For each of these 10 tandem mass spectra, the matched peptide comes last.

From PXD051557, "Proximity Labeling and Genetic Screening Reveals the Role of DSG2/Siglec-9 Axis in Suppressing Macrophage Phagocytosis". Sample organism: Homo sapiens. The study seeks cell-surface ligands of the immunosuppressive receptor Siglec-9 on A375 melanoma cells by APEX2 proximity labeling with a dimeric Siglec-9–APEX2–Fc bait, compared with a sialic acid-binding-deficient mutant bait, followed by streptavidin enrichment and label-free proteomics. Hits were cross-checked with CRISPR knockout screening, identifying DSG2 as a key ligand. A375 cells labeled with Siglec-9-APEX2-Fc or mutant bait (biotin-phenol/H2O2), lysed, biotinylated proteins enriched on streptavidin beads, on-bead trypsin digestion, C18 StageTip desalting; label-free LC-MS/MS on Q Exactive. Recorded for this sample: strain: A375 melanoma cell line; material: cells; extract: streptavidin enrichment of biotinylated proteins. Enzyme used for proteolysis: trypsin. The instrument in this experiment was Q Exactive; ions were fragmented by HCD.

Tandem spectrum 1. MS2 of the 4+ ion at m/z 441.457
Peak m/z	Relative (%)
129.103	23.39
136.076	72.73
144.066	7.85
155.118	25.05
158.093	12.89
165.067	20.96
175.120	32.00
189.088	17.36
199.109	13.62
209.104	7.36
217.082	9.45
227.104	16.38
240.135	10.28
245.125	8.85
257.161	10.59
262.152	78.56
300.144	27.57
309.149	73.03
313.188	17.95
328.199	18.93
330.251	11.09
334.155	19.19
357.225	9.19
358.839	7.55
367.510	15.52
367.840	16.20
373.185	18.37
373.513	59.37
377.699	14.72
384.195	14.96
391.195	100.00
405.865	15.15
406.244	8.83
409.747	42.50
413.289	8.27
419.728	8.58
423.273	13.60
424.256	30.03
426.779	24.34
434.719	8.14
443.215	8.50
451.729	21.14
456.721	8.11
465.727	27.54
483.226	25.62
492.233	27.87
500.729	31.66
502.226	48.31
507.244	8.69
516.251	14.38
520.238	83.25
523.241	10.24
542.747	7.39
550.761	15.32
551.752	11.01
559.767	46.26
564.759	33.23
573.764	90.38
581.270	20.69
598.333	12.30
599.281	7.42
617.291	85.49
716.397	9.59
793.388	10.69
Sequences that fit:
* DTHRKEDTYPEESR (prob. 0.99)
Ion assignments: 391.195 y3, 573.764 b9^2+, 617.291 y5, 520.238 y4, 262.152 y2, 309.149 y5^2+, 136.076 Imm-Y, 502.226 y4-18, 564.759 b9-18^2+, 175.120 y1, 492.233 b8^2+, 300.144 y5-18^2+, 483.226 b8-18^2+, 373.185 y3-18, 189.088 a2, 227.104 internal-PE, 384.195 b6^2+, 516.251 y12^3+, 199.109 internal-PE-28, 158.093 y1-17, 217.082 b2, 245.125 y2-17, 599.281 y5-18

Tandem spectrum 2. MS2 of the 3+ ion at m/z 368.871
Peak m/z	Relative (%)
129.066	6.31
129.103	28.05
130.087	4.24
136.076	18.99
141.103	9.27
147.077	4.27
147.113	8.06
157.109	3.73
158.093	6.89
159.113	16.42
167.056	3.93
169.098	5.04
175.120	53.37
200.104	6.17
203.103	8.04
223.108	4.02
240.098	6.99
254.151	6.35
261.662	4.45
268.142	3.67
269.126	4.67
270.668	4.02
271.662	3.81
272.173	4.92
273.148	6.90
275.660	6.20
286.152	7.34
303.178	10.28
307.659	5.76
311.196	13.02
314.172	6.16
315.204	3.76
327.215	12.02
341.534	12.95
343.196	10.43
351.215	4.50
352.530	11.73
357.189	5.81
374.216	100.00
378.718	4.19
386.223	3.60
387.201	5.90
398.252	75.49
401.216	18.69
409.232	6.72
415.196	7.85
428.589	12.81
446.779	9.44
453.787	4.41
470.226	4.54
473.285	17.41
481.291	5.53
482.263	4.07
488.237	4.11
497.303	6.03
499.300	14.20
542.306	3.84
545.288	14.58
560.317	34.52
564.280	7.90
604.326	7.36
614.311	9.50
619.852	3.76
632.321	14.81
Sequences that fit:
* RVAAM(ox)SVAQR (prob. 0.99)
Ion assignments: 374.216 y3, 398.252 b4, 175.120 y1, 560.317 y5, 473.285 y4, 632.321 b6, 545.288 b5, 327.215 b3, 303.178 y2, 614.311 b6-18, 604.326 a6, 286.152 y2-17, 273.148 b5^2+, 158.093 y1-17, 200.104 internal-AQ, 357.189 y3-17, 307.659 b6-18^2+, 481.291 b5-64, 542.306 y5-18, 157.109 y1-18

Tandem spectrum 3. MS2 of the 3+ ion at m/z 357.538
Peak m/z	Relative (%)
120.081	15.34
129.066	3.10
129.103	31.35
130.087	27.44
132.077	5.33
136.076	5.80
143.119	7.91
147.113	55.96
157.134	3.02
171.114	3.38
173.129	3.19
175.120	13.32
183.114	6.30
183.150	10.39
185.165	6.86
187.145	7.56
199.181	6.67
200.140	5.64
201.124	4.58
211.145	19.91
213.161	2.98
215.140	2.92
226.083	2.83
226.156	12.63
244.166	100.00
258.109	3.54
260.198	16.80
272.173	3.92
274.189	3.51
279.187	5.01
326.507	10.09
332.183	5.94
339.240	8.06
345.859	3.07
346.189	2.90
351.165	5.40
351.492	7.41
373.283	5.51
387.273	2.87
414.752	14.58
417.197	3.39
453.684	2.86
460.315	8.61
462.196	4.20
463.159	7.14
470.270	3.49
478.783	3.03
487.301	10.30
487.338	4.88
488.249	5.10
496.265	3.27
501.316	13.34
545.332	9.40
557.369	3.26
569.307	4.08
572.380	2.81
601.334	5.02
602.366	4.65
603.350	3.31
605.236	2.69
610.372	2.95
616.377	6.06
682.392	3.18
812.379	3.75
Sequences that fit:
* NQDRPSLLK (prob. 0.99)
Ion assignments: 147.113 y1, 129.103 y1-18, 130.087 y1-17, 260.198 y2, 414.752 y7^2+, 460.315 y4, 187.145 y3^2+, 373.283 y3, 279.187 y5^2+, 470.270 y8-17^2+, 557.369 y5, 478.783 y8^2+, 226.083 b2-17

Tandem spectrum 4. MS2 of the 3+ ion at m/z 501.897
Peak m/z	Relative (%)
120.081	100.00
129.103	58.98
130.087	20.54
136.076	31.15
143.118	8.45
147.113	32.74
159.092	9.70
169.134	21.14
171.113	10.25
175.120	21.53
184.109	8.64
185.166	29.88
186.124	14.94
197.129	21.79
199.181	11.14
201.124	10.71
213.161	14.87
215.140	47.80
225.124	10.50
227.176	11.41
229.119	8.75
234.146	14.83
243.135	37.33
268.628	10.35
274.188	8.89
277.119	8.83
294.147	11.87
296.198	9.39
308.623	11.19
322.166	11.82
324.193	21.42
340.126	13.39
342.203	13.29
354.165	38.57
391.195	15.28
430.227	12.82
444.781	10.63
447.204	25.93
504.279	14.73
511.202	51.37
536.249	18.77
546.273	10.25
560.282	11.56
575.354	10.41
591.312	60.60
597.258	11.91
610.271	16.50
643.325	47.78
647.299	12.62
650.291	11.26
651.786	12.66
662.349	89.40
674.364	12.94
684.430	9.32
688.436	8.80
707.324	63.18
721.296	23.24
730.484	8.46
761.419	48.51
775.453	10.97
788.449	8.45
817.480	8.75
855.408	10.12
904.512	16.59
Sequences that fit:
* NPVSDHFPVGC(cam)M(ox)K (prob. 0.99)
Ion assignments: 120.081 Imm-F, 707.324 y6, 129.103 y1-18, 511.202 y4, 643.325 y6-64, 354.165 y6^2+, 147.113 y1, 447.204 y4-64, 130.087 y1-17, 536.249 internal-PVSDH, 610.271 y5, 340.126 internal-SDH, 597.258 y10^2+, 294.147 y2, 322.166 y6-64^2+, 650.291 b6, 546.273 y5-64, 277.119 y2-17, 184.109 a2

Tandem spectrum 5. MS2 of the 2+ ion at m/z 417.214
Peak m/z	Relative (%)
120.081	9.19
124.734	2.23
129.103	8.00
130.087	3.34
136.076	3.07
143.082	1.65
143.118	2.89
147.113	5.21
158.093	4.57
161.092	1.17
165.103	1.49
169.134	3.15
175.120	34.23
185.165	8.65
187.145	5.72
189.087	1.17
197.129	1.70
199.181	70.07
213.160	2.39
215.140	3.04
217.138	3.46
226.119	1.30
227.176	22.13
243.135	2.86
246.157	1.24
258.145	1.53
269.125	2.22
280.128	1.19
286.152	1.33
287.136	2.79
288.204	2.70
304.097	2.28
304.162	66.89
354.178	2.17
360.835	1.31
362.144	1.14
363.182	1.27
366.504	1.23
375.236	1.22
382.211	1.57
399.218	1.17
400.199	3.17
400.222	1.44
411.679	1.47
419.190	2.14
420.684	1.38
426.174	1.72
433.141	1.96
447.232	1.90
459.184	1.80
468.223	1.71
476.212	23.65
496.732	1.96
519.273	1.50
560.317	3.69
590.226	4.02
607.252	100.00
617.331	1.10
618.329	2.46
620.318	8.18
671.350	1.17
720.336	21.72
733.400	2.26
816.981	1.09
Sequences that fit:
* LLMGDER (prob. 0.99)
Ion assignments: 607.252 y5, 199.181 a2, 304.162 y2, 175.120 y1, 476.212 y4, 227.176 b2, 720.336 y6, 158.093 y1-17, 590.226 y5-17, 287.136 y2-17, 304.097 internal-MGD, 419.190 y3, 433.141 internal-MGDE, 459.184 y4-17, 286.152 y2-18

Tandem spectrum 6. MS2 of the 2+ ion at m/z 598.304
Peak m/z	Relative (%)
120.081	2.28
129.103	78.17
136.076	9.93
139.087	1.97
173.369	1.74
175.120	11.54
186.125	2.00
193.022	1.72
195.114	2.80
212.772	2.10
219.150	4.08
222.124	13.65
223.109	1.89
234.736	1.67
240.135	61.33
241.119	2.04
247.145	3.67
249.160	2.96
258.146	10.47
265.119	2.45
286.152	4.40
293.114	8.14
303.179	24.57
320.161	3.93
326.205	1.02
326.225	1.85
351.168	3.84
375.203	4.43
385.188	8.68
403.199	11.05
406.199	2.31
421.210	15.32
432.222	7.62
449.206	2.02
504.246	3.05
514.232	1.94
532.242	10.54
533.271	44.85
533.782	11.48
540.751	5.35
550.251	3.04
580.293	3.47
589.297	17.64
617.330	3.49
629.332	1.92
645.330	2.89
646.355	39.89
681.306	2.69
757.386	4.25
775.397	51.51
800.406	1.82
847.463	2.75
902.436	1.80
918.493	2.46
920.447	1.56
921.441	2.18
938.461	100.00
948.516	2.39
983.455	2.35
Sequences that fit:
* EKYEITEQR (prob. 0.99)
Ion assignments: 938.461 y7, 240.135 b2-18, 775.397 y6, 533.271 y4, 646.355 y5, 303.179 y2, 589.297 prec-18^2+, 421.210 b3, 175.120 y1, 533.782 y8^2+, 403.199 b3-18, 532.242 b4-18, 258.146 b2, 136.076 Imm-Y, 293.114 internal-YE, 432.222 y3, 286.152 y2-17, 757.386 y6-18, 550.251 b4, 645.330 b5-18, 265.119 internal-YE-28, 406.199 internal-YEI, 921.441 y7-17, 241.119 b2-17, 629.332 y5-17, 920.447 y7-18

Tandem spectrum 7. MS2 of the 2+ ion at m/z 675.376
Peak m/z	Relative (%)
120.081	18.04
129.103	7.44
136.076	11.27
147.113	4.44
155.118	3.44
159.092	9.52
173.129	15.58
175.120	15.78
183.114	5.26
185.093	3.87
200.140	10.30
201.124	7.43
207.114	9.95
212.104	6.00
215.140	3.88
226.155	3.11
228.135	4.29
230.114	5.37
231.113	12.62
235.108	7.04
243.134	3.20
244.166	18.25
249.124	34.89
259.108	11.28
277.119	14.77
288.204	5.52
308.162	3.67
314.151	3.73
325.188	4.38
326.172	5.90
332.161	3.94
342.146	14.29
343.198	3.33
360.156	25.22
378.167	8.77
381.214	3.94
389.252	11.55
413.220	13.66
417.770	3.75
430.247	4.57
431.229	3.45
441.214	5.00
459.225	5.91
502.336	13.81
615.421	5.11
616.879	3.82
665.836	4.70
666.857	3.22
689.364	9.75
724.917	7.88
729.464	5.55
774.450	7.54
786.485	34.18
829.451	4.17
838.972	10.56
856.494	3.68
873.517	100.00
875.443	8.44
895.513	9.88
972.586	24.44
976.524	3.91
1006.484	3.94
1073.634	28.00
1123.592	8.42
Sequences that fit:
* EFTVSGNILTIR (prob. 0.99)
Ion assignments: 873.517 y8, 249.124 a2, 786.485 y7, 1073.634 y10, 360.156 b3-18, 972.586 y9, 120.081 Imm-F, 175.120 y1, 173.129 internal-TV-28, 277.119 b2, 502.336 y4, 389.252 y3, 259.108 b2-18, 200.140 internal-NI-28, 378.167 b3, 201.124 internal-TV, 459.225 b4-18, 729.464 y6, 288.204 y2, 183.114 internal-TV-18, 615.421 y5, 228.135 internal-NI, 215.140 internal-LT, 856.494 y8-17, 666.857 prec-17^2+

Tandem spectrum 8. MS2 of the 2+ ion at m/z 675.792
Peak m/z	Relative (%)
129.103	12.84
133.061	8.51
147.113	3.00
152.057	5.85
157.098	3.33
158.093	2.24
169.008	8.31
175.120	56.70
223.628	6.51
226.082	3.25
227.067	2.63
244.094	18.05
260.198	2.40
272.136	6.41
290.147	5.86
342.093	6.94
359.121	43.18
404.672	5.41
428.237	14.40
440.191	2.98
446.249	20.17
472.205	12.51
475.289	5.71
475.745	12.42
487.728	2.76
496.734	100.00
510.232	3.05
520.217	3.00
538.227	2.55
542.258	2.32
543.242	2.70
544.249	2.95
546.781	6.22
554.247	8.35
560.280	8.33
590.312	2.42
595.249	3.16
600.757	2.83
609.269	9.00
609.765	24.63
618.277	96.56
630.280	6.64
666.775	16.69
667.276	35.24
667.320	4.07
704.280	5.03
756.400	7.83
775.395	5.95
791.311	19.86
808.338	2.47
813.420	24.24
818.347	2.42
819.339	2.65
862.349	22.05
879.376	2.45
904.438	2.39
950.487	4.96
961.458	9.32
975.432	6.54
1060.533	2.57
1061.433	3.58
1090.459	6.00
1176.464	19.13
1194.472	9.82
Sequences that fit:
* DQDLASC(cam)DRDR (prob. 0.99)
Ion assignments: 496.734 y8^2+, 618.277 y10^2+, 175.120 y1, 359.121 b3, 667.276 prec-17^2+, 609.765 y10-17^2+, 862.349 y7-17, 446.249 y3, 791.311 y6-17, 1176.464 b10, 244.094 b2, 428.237 y3-18, 472.205 b4, 609.269 y10-18^2+, 554.247 y9^2+, 342.093 b3-17, 630.280 b6, 975.432 y8-17, 272.136 y2-18, 1090.459 y9-17, 290.147 y2, 404.672 y6^2+, 704.280 y5-17, 1061.433 b9, 226.082 b2-18, 440.191 y7^2+, 544.249 y4-17, 487.728 y8-18^2+, 543.242 b5, 227.067 b2-17, 808.338 y6, 879.376 y7, 158.093 y1-17

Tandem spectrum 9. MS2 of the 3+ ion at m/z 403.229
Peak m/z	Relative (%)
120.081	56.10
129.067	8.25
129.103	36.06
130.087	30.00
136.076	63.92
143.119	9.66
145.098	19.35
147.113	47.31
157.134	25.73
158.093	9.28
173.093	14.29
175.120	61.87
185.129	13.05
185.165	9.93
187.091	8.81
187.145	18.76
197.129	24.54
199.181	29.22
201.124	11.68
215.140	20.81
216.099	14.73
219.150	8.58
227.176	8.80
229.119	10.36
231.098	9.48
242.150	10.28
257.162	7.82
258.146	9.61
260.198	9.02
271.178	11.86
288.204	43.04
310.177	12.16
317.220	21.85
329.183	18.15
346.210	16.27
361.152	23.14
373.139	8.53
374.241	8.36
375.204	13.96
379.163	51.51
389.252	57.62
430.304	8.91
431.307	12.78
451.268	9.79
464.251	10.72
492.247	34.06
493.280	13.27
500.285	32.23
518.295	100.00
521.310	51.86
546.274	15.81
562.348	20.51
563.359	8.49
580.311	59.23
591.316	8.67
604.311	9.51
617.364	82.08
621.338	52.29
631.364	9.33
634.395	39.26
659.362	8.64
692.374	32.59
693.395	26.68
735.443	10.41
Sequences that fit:
* YSQLVVETIR (prob. 0.99)
Ion assignments: 518.295 y4, 617.364 y5, 136.076 Imm-Y, 175.120 y1, 389.252 y3, 379.163 b3, 288.204 y2, 492.247 b4, 500.285 y4-18, 361.152 b3-18, 329.183 internal-SQL, 271.178 y2-17, 464.251 a4, 158.093 y1-17, 591.316 b5

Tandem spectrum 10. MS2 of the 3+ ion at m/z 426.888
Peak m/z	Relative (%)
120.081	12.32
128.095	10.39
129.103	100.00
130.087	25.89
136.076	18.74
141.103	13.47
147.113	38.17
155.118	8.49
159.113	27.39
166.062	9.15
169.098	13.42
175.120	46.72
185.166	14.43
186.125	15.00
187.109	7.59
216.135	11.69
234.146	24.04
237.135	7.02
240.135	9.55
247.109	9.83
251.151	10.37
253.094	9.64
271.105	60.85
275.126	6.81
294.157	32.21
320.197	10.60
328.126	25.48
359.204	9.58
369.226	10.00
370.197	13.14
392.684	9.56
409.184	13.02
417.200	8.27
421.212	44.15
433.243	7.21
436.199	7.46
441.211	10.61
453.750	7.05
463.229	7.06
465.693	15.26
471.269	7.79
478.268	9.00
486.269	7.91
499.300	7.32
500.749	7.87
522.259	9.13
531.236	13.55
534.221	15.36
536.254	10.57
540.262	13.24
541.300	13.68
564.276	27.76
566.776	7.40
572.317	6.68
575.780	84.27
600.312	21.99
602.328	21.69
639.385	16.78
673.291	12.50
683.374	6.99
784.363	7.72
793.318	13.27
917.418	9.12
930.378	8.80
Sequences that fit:
* KADRDQSPFSK (prob. 0.99)
Ion assignments: 129.103 y1-18, 575.780 y10^2+, 421.212 prec-17^3+, 147.113 y1, 130.087 y1-17, 234.146 y2, 540.262 y9^2+, 120.081 Imm-F, 216.135 y2-18, 441.211 b8-17^2+, 392.684 b7-17^2+, 478.268 y4, 471.269 b4, 784.363 b7-17, 566.776 b10^2+